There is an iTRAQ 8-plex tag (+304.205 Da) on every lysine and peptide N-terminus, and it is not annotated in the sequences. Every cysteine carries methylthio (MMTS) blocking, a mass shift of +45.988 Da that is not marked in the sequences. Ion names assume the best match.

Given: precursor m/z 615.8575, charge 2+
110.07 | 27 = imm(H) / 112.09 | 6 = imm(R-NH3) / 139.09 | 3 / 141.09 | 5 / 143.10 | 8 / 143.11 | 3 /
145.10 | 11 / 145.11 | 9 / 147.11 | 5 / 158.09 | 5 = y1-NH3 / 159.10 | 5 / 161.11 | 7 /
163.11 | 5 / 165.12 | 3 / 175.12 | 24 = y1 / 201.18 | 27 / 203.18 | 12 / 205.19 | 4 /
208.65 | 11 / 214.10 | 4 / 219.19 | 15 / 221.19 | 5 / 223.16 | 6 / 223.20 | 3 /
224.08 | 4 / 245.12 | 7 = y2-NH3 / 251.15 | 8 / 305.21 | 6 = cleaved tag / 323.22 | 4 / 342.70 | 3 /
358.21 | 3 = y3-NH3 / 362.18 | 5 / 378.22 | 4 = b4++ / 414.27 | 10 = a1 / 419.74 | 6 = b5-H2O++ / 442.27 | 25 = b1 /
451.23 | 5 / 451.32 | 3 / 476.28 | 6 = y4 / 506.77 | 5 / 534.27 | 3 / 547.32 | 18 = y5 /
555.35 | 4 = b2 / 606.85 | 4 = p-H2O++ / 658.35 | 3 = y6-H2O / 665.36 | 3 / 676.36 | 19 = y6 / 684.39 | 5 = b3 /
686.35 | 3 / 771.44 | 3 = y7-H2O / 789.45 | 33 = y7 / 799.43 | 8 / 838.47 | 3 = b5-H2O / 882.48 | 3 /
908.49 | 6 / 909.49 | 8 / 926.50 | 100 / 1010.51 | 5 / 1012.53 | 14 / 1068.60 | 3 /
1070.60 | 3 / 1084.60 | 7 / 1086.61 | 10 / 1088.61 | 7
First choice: HIEATLSR (99%)
Mass error: -2.5 ppm
Cleavages seen: 5 of 7
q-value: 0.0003
Order not fixed by the main ion series: T5-S7

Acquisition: The sample analysed here came from Triticum aestivum. The digestion used trypsin. The measurements were made on Q Exactive HF.